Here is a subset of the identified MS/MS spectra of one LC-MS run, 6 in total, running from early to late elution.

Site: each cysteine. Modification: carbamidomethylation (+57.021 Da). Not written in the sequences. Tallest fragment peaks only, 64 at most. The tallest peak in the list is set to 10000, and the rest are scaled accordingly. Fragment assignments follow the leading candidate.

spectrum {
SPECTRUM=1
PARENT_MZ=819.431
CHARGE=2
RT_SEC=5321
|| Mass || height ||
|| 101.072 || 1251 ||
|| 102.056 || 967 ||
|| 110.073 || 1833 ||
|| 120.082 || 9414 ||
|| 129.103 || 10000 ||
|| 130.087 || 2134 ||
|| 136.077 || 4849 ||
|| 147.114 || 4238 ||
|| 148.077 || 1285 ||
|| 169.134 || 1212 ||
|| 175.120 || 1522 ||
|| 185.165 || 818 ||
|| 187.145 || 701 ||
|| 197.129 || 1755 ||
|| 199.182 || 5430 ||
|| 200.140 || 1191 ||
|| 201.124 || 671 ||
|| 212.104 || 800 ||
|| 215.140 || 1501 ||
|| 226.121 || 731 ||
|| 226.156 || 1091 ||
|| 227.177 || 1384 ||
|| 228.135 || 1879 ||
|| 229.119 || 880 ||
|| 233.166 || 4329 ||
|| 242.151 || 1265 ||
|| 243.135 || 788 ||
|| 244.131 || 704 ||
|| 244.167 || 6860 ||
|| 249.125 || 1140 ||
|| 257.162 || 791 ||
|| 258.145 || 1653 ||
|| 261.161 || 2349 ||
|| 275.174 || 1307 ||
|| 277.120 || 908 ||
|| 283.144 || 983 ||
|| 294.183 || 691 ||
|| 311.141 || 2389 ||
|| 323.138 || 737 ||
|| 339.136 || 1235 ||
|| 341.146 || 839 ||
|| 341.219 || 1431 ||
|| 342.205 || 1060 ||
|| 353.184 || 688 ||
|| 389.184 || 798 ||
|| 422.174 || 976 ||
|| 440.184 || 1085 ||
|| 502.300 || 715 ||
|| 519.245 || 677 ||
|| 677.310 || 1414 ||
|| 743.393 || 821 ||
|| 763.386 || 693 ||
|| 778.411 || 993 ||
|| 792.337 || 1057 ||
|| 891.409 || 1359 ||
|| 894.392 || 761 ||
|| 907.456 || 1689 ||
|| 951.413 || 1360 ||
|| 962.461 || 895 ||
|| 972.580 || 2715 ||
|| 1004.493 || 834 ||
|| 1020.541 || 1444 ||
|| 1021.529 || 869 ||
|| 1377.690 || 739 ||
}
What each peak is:
147.114 y1 +K
275.174 y2 +Q
502.300 y4 +NL
778.411 y6 +FE
907.456 y7 +E
1020.541 y8 +L
261.161 b2 +LF
129.103 y1-H2O
130.087 y1-NH3
257.162 y2-H2O
258.145 y2-NH3
233.166 a2
519.245 internal-LEFE
101.072 immonium Q
102.056 immonium E
120.082 immonium F
Best match: LFNDKLEFENLQK
Probability correct: 99%
Share of listed intensity explained: 39%
Taxon: Candida albicans

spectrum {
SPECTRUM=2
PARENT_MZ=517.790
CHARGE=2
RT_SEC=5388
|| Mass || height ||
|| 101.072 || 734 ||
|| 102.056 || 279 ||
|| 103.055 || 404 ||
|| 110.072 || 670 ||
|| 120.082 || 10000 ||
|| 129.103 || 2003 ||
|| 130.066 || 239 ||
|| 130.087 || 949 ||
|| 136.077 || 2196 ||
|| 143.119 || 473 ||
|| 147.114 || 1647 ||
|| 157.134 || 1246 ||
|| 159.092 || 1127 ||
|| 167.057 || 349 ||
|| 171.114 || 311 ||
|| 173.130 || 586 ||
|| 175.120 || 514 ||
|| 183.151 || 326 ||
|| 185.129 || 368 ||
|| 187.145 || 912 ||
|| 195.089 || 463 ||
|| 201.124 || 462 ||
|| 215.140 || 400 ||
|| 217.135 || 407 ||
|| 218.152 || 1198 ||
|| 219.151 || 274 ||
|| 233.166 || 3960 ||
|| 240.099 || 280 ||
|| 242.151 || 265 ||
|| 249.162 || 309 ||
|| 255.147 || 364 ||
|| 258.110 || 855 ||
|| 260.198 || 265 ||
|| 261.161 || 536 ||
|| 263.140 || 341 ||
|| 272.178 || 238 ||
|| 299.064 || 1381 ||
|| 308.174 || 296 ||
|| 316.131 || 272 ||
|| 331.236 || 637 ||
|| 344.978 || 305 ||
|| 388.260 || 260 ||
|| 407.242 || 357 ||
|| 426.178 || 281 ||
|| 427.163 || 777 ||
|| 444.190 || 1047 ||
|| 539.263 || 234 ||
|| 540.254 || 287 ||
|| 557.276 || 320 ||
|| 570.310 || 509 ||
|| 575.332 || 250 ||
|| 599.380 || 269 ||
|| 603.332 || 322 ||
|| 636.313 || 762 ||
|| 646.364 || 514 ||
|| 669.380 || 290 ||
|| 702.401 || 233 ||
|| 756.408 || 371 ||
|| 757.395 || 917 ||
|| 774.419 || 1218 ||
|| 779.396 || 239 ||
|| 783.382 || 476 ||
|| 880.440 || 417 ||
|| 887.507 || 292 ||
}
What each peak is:
147.114 y1 +K
218.152 y2 +A
331.236 y3 +L
646.364 y5 +EW
774.419 y6 +Q
887.507 y7 +I
261.161 b2 +FI
129.103 y1-H2O
130.087 y1-NH3
201.124 y2-NH3
756.408 y6-H2O
757.395 y6-NH3
233.166 a2
157.134 internal-LA-CO
185.129 internal-LA
240.099 internal-QE-H2O
242.151 internal-IQ
258.110 internal-QE
316.131 internal-EW
426.178 internal-QEW-H2O
444.190 internal-QEW
557.276 internal-IQEW
101.072 immonium Q
102.056 immonium E
120.082 immonium F
159.092 immonium W
Best match: FIQEWLAK
Probability correct: 99%
Share of listed intensity explained: 64%
Taxon: Candida albicans

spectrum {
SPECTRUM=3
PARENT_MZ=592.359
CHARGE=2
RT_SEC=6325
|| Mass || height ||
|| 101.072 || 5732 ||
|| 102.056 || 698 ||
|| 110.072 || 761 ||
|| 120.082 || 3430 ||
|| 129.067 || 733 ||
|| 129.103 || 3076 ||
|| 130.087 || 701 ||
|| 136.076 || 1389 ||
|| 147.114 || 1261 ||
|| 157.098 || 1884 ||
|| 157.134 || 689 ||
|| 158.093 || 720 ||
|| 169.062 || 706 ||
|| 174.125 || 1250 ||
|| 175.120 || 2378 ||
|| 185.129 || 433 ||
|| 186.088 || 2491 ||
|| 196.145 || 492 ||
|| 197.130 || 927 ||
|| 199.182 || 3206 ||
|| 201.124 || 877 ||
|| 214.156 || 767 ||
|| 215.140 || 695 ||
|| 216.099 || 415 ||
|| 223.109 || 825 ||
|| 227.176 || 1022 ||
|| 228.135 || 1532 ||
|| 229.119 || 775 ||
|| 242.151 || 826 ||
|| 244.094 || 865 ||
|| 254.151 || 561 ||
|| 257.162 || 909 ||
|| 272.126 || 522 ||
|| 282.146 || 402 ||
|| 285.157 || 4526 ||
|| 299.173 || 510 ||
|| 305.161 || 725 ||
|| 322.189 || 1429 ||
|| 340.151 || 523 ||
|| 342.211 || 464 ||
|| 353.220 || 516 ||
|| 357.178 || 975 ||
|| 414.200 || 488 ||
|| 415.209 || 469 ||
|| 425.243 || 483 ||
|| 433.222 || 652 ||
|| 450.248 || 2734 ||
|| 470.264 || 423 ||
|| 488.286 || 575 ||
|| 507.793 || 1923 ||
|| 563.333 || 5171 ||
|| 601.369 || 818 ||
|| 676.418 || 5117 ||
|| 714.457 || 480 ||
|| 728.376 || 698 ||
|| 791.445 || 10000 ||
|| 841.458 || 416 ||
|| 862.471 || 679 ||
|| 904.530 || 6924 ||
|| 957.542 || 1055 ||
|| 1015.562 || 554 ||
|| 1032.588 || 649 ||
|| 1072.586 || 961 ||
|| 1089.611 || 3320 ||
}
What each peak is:
147.114 y1 +K
488.286 y4 +NNI
601.369 y5 +L
714.457 y6 +I
957.542 y8 +NE
227.176 b2 +LI
470.264 b4 +NE
129.103 y1-H2O
130.087 y1-NH3
199.182 a2
102.056 immonium E
Best match: LINEILNNIK
Probability correct: 90%
Share of listed intensity explained: 14%
Taxon: Candida albicans

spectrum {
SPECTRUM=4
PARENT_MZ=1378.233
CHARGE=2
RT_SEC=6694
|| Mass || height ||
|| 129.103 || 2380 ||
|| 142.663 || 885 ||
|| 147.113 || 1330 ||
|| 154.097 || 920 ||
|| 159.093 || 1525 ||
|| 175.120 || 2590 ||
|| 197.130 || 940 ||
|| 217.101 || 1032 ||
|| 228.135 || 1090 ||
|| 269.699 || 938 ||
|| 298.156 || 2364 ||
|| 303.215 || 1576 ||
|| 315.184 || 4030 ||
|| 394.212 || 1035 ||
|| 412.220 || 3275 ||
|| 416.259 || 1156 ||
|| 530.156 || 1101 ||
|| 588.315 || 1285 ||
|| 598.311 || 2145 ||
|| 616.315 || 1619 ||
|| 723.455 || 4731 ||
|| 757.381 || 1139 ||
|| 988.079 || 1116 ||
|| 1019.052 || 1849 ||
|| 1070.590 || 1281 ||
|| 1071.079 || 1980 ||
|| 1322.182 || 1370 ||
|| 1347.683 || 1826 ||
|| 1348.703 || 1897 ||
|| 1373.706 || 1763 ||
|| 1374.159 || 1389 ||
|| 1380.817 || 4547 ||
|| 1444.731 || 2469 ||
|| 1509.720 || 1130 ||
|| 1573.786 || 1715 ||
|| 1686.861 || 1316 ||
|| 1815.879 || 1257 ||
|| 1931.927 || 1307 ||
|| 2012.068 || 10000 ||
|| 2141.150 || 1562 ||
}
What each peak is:
175.120 y1 +R
416.259 y4 +GAI
723.455 y7 +PPI
1444.731 y16
1573.786 y17 +E
1686.861 y18 +L
2012.068 y21 +PVE
1070.590 y22++ +K
228.135 b2 +IN
616.315 b5 +TTW
1931.927 b19
412.220 b4-H2O
598.311 b5-H2O
588.315 a5
197.130 internal-PV
315.184 internal-WK
159.093 immonium W
Best match: INTTWKPVELEGASGAGGYTPPIGAIR
Probability correct: 90%
Share of listed intensity explained: 54%
Taxon: Candida albicans

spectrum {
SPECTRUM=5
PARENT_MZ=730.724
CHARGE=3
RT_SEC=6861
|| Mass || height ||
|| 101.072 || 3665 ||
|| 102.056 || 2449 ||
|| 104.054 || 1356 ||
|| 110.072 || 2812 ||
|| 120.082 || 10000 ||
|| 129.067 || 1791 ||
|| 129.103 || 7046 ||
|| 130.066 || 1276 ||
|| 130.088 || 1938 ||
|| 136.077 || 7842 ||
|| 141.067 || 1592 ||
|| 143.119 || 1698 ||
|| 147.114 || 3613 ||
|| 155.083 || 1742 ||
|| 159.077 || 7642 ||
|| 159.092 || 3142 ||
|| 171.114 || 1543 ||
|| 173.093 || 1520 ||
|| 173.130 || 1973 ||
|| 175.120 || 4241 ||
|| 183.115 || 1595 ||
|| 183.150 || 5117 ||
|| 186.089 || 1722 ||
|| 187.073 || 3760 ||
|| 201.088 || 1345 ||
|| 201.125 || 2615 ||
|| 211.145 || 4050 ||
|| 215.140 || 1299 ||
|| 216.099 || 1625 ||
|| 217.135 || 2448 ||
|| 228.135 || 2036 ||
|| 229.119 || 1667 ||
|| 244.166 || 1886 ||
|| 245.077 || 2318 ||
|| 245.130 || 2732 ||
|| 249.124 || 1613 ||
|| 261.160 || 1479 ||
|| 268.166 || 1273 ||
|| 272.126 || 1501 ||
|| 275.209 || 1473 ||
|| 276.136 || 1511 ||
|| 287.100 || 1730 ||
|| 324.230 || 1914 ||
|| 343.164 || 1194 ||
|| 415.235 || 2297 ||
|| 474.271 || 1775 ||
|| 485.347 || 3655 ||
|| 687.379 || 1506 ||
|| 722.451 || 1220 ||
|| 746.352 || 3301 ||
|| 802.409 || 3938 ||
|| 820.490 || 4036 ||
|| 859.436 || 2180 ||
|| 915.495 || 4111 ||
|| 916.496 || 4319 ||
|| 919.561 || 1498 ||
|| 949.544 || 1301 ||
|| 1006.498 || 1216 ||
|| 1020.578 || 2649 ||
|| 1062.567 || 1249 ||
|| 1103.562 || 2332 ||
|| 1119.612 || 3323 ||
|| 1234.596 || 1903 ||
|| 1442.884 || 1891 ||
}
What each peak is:
147.114 y1 +K
275.209 y2 +K
485.347 y4 +PI
820.490 y7 +TAY
949.544 y8 +E
1020.578 y9 +A
187.073 b2 +DA
129.103 y1-H2O
130.088 y1-NH3
159.077 a2
287.100 internal-DGN
324.230 internal-PIL
101.072 immonium Q
102.056 immonium E
120.082 immonium F
136.077 immonium Y
Best match: DADGNFQPILVAETAYPIKK
Probability correct: 90%
Share of listed intensity explained: 38%
Taxon: Candida albicans

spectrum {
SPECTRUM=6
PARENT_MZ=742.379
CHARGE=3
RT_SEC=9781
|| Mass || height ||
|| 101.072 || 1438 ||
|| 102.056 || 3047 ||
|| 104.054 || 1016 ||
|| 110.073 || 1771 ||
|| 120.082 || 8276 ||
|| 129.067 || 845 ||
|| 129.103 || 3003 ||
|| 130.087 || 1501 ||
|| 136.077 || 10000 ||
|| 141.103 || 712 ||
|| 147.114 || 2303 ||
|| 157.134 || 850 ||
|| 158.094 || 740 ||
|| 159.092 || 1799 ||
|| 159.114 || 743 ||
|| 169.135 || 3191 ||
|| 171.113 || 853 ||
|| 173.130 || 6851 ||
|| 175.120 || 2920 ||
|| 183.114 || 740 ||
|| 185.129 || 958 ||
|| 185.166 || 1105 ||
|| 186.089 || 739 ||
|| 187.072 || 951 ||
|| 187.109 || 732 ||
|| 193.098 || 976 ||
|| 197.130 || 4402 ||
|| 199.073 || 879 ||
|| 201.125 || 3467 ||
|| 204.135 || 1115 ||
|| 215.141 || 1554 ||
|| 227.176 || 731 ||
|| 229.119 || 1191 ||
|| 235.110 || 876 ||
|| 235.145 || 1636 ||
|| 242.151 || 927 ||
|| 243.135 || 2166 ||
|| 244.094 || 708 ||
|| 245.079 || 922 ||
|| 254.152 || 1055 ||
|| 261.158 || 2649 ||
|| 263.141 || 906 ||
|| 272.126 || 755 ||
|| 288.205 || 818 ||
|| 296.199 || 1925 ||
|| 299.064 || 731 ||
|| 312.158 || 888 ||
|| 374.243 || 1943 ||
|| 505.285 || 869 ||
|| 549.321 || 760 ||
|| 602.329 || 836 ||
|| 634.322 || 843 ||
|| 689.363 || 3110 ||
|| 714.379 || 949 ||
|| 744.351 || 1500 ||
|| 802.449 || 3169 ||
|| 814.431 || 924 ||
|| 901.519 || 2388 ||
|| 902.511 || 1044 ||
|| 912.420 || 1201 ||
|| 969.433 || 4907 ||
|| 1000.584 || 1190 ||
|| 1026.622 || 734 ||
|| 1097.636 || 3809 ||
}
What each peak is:
147.114 y1 +K
204.135 y2 +G
261.158 y3 +G
374.243 y4 +L
505.285 y5 +M
634.322 y6 +E
912.420 y8 +YD
969.433 y9 +G
201.125 b2 +SI
814.431 b8
129.103 y1-H2O
130.087 y1-NH3
187.109 y2-NH3
183.114 b2-H2O
173.130 a2
101.072 immonium Q
102.056 immonium E
104.054 immonium M
136.077 immonium Y
Best match: SIGQSVLEIESIGYDEMLGGK
Probability correct: 99%
Share of listed intensity explained: 41%
Taxon: Candida albicans
Another precursor seems to contribute: YVDGVDFFSVPVVLSQGEIR, charge 3, m/z 742.72; its peaks: y1 175.120, b2 263.141, y2 288.205, y5 602.329, y6 689.363, y7 802.449, y8 901.519, y9 1000.584, y10 1097.636

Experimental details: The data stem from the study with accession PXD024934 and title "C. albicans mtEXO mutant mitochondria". This one is from Candida albicans. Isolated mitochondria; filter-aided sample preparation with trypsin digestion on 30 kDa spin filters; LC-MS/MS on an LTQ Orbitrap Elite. Sample details: material: isolated mitochondria; extract: FASP trypsin digest. The digest was prepared with trypsin. These are HCD spectra acquired on LTQ Orbitrap Elite.